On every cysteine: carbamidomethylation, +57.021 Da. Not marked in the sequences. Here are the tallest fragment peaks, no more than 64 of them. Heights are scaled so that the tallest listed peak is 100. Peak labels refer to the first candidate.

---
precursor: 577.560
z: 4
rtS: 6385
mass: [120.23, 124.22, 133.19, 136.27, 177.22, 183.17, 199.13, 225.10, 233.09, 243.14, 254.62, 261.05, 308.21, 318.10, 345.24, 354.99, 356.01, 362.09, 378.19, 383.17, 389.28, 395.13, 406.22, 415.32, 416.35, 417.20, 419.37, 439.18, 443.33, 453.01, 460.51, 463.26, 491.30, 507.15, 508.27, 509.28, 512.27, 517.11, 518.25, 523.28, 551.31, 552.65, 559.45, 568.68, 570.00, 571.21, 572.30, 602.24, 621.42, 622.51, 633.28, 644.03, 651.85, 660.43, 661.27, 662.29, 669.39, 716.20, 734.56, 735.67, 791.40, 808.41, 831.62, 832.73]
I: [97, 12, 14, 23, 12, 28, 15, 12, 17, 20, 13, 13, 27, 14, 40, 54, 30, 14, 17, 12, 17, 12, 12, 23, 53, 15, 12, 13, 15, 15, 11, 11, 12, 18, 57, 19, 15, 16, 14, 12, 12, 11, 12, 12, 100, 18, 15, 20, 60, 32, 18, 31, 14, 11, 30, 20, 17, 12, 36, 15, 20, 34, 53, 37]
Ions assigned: 120.23 imm. F | 225.10 b2-H2O | 243.14 b2 | 345.24 y3 | 416.35 y7 2+ | 491.30 y4-NH3 | 508.27 y4 | 509.28 y4 iso1 | 570.00 y10 2+ | 621.42 y5 | 622.51 y5 iso1 | 661.27 b6 | 734.56 y6 | 735.67 y6 iso1 | 791.40 b7-NH3 | 808.41 b7 | 831.62 y7
Proposed peptides:
1) QNPTGYFPYTPPLPLLYGLR	0.90
Modifications: none
Calculated mass: 2306.2099 Da
Backbone bonds with an ion: 9 of 19
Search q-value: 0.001
Neutral mass: 2306.211 Da

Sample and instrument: Source species: Methylorubrum extorquens PA1. The sample: strain: PA1; material: bacterial cells. Digestion: trypsin. Data were collected with HCD fragmentation on Orbitrap Fusion. Fragment tolerance: 0.5 m/z.